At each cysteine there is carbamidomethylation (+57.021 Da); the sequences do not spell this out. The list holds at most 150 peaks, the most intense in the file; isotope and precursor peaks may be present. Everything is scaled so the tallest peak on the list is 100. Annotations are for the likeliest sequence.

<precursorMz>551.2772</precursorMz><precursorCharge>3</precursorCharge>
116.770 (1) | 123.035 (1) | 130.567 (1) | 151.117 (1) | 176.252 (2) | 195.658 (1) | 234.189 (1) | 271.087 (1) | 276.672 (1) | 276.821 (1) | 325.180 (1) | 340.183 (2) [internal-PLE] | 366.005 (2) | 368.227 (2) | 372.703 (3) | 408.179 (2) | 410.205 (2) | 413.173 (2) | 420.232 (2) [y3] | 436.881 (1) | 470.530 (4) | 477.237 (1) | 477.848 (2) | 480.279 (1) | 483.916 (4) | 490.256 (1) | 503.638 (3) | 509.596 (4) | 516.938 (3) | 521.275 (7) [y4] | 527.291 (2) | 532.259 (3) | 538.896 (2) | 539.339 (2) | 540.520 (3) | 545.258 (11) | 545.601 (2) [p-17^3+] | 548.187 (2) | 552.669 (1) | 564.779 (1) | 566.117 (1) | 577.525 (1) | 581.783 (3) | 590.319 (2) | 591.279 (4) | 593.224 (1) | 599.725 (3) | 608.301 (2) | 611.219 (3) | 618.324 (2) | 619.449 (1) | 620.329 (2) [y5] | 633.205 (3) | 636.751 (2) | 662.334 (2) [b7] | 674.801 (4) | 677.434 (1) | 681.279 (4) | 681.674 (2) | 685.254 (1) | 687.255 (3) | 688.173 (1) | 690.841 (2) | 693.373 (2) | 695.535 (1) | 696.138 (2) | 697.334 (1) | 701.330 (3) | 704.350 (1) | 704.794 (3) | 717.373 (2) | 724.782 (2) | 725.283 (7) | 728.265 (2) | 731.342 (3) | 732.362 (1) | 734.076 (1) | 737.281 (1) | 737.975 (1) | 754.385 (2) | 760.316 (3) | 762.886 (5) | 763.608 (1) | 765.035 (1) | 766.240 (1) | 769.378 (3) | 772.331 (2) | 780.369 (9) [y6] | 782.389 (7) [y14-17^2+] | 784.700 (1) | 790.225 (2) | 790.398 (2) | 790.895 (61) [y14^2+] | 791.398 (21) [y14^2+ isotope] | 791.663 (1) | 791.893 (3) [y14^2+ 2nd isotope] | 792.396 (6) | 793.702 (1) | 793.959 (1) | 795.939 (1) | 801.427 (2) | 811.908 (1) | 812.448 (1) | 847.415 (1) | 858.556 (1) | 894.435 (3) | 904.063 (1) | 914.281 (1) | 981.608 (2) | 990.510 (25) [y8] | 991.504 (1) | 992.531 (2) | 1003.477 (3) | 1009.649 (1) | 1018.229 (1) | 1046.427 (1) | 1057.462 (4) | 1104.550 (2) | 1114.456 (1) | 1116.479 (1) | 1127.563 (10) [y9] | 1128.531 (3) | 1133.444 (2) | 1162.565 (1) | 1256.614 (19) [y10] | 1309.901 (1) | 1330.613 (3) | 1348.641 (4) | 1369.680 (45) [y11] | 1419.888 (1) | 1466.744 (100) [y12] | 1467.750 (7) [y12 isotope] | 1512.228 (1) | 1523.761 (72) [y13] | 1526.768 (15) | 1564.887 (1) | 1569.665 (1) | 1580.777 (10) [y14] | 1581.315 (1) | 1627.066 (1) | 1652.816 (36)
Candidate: AGGPLEHPLCVTWSK
Confidence in the match: secure
Mods: only the fixed ones
Molecular formula: C74H114N20O21S
Calculated mass: 1650.8188 Da
Backbone bonds with an ion: 11 of 14
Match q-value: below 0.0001
Observed mass: 1650.810 Da

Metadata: The sample was taken from Periconia digitata. The sample: strain: Y3 (CNCM I-4278); material: mycelium. Digestion: trypsin. Which instrument? timsTOF Pro.